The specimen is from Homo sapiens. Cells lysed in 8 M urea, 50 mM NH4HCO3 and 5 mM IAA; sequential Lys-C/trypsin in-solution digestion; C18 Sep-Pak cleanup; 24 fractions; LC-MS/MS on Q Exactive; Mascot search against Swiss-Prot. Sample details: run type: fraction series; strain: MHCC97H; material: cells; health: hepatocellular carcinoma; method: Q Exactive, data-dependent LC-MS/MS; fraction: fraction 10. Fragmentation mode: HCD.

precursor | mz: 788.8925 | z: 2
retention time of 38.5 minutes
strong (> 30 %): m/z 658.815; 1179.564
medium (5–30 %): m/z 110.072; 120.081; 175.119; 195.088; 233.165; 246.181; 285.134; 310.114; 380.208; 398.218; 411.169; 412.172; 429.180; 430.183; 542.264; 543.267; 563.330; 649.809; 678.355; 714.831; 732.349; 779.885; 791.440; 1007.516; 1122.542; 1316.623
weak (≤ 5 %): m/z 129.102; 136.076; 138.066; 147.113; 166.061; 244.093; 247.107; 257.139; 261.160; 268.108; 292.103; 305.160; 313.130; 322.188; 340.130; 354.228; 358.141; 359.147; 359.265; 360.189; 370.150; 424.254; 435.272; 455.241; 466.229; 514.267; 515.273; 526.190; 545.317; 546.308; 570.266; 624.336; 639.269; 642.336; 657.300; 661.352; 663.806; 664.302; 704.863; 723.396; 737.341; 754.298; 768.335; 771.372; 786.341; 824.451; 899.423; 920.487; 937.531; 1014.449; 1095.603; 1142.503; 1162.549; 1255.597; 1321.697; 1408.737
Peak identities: y1 +R (175.119) | y2 +F (322.188) | y3 +L (435.272) | y4 +Q (563.330) | y5 +D (678.355) | y6 +I (791.440) | y7 +E (920.487) | y8 +S (1007.516) | y9 +D (1122.542) | y10 +G (1179.564) | y11 +H (1316.623) | y11++ (658.815) | y12++ +F (732.349) | b2 +LF (261.160) | b3 +H (398.218) | b4 +G (455.241) | b5 +D (570.266) | b6 +S (657.300) | b7 +E (786.341) | b8 +I (899.423) | b9 +D (1014.449) | b10 +Q (1142.503) | b11 +L (1255.597) | y2-NH3 (305.160) | y4-H2O (545.317) | y4-NH3 (546.308) | y11-H2O++ (649.809) | b3-H2O (380.208) | b7-H2O (768.335) | a2 (233.165) | precursor-H2O++ (779.885) | internal-HG (195.088) | internal-DQ (244.093) | internal-FH-CO (257.139) | internal-FH (285.134) | internal-HGD (310.114) | imm. H (110.072) | imm. F (120.081)
ID: LFHGDSEIDQLFR (confidence 99%)
Modifications: none; Molecular formula: C71H105N19O22; Error: +1.5 ppm; Backbone bonds with an ion: 12 of 12; From protein: Cyclin-dependent kinase 1 (CDK1, P06493); Protein's organism: Homo sapiens; Observed mass: 1575.770 Da